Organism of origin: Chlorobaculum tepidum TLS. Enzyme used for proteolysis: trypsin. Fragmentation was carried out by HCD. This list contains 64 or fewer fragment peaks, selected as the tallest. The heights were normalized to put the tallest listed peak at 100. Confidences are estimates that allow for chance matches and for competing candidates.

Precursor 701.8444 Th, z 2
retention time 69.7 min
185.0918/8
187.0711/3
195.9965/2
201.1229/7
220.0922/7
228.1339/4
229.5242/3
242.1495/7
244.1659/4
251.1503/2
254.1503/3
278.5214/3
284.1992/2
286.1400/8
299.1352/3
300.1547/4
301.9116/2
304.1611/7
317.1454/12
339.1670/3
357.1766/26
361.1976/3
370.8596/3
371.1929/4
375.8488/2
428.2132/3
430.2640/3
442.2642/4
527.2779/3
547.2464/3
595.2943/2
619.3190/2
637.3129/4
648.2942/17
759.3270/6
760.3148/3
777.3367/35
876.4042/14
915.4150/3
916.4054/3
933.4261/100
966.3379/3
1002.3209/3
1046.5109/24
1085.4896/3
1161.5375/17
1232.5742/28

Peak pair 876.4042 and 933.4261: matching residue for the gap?
Subtraction gives 57.0219, which matches the residue mass of glycine (G) (57.0215).

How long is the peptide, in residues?
Residue count: 13.

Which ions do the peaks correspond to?
304.1611	y2
547.2464	y4
648.2942	y5
777.3367	y6
876.4042	y7
933.4261	y8
1046.5109	y9
1161.5375	y10
1232.5742	y11
242.1495	b3
357.1766	b4
527.2779	b6
759.3270	y6-H2O
760.3148	y6-NH3
915.4150	y8-H2O
916.4054	y8-NH3
339.1670	b4-H2O
187.0711	int. AD
286.1400	int. VAD
300.1547	int. ADI

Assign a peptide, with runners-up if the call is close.
1) AVADIGVETNEER - 99%

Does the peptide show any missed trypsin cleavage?
No missed sites.

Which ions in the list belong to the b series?
b3, b4 and b6.

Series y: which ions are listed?
y2, y4, y5, y6, y7, y8, y9, y10 and y11.